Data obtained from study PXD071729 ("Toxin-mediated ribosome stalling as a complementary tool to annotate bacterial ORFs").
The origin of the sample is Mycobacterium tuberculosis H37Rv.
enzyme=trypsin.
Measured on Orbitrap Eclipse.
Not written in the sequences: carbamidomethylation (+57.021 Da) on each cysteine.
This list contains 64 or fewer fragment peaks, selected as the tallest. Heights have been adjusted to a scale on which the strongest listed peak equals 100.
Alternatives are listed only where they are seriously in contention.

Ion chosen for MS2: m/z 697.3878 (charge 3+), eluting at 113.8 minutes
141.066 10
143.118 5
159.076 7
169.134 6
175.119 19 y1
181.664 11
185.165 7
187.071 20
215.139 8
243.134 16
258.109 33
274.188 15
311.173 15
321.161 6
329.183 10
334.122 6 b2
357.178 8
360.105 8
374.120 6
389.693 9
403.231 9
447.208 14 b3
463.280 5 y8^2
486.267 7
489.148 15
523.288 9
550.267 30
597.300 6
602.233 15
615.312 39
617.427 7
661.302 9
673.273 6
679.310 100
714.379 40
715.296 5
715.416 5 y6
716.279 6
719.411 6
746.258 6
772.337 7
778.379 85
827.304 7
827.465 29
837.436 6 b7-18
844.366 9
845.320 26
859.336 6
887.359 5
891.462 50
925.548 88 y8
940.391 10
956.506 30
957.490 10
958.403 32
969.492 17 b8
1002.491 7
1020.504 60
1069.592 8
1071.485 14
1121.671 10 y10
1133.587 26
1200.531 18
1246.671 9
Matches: {"M(ox)WLPPLTNPVPLNELIAR": 0.90}
Modifications: oxidation on M1 | Elemental formula: C97H156N24O25S | Theoretical neutral mass: 2089.1394 Da | Precursor error: +1.0 ppm | Matched intensity: 15% | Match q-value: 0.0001 | Protein match: ESX-1 secretion system protein EccCb1 (eccCb1, P9WNB1) | Location: 28-45 | Organism: Mycobacterium tuberculosis | Observed mass: 2089.142 Da | Order taken from the database: M1-W2, P4-N8, P9-V10, P11-L12, N13-A17
Apparently also in the isolation window: ADAVDDEELLELVEM(ox)EVR (3+, m/z 697.67): 187.071 (b2) | 258.109 (b3) | 274.188 (y2) | 357.178 (b4) | 403.231 (y3) | 550.267 (y4) | 679.310 (y5) | 716.279 (b7) | 778.379 (y6) | 845.320 (b8) | 891.462 (y7) | 958.403 (b9) | 1020.504 (y8) | 1071.485 (b10) | 1133.587 (y9) | 1200.531 (b11) | 1246.671 (y10)